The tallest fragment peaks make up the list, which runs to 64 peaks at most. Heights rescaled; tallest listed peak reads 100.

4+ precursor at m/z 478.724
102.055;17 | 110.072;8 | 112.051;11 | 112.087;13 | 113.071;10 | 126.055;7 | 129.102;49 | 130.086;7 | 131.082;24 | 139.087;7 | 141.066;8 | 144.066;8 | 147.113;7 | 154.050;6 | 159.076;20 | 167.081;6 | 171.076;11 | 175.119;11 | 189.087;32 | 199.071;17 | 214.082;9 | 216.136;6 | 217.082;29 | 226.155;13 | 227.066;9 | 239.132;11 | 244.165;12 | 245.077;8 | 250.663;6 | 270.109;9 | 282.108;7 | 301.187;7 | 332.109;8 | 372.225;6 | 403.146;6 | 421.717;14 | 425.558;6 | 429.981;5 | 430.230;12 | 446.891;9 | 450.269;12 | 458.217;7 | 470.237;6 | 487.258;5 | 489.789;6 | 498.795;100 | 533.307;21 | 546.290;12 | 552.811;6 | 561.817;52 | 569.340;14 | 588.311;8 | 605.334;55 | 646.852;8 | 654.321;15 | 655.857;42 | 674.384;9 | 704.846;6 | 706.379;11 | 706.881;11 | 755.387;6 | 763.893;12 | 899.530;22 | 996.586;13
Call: ASEDTTSGS[+79.9663]PPKKSSAGPK (confidence 98%)
Modified residues: phosphorylation on S9
Elemental formula: C75H127N22O34P
Protein match: Apoptosis inhibitor 5 (API5, Q9BZZ5)
Residues: 456-474
Precursor neutral mass: 1910.867 Da
Residues whose order the peaks leave open: A1-S2, E3-D4, S7-S9, P11-K12
Peak annotations: 498.795 [y10^2]; 605.334 [y13-H3PO4^2]; 561.817 [y12-H3PO4^2]; 129.102 [y1-H2O]; 655.857 [y14-H3PO4^2]; 189.087 [internal TS]; 217.082 [internal SE]; 131.082 [a2]; 899.530 [y9]; 533.307 [y11-H3PO4^2]; 159.076 [b2]; 199.071 [internal SE-H2O]; 102.055 [imm(E)]; 654.321 [y13^2]; 996.586 [y10]; 226.155 [y2-H2O]; 546.290 [y6]; 450.269 [y9^2]; 244.165 [y2]; 763.893 [y16-H3PO4^2]; 171.076 [internal TS-H2O]; 706.881 [y15-H3PO4^2 M+1]; 706.379 [y15-H3PO4^2]; 674.384 [y7]; 227.066 [internal ED-H2O]; 270.109 [b3-H2O]; 141.066 [b2-H2O]; 332.109 [internal SED]; 245.077 [internal ED]; 147.113 [y1]; 301.187 [y3]; 130.086 [y1-NH3]; 216.136 [internal KS]; 704.846 [y14^2]; 489.789 [y10-H2O^2]; 470.237 [y14^3]; 403.146 [b4]; 372.225 [y4]

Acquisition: organism=Homo sapiens. The sample: material: cultured cells (cell line). Tandem mass spectra were obtained on Q Exactive HF.